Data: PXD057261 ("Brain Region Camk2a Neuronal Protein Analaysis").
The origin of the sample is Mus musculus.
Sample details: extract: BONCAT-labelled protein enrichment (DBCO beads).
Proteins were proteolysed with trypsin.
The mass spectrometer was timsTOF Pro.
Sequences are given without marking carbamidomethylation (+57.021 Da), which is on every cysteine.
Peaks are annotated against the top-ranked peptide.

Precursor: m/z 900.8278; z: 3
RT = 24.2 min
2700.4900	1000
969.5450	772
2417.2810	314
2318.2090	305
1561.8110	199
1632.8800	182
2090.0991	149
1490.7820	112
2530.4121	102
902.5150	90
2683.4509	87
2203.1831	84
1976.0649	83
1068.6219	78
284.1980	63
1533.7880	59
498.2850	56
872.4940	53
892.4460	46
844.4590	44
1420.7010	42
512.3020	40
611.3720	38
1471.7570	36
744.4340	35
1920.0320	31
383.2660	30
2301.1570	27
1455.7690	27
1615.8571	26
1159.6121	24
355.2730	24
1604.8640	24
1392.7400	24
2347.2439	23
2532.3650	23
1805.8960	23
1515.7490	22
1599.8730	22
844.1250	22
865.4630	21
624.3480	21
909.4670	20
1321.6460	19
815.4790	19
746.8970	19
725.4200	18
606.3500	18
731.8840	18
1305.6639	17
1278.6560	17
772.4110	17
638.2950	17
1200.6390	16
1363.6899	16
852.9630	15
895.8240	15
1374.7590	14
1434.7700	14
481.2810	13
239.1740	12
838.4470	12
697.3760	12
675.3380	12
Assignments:
mz,ion
284.1980,b3
355.2730,a4
383.2660,b4
498.2850,b5
611.3720,b6
725.4200,b7
744.4340,y6
772.4110,b15-18^2+
815.4790,y7
844.1250,y24^3+
844.4590,y24^3+ isotope
852.9630,y16^2+
865.4630,b9-18
872.4940,y8
969.5450,y9
1068.6219,y10
1159.6121,y22^2+
1200.6390,y23-17^2+
1490.7820,b14
1561.8110,b15
1604.8640,a16
1615.8571,b16-17
1632.8800,b16
1976.0649,y19
2090.0991,y20
2203.1831,y21
2301.1570,y22-17
2318.2090,y22
2417.2810,y23
2530.4121,y24
Best candidate: AVLVDLNGTLHIEDAAVPGAQEALKR [0.99]
Modifications: none | Molecular formula: C118H198N34O38 | Monoisotopic mass: 2699.4606 Da | Explained intensity: 61% | Backbone bonds with an ion: 14 of 25 | Protein match: Haloacid dehalogenase-like hydrolase domain-containing protein 2 (Hdhd2, Q3UGR5) | Location: 9-34 | Taxon: Mus musculus | Observed mass: 2699.462 Da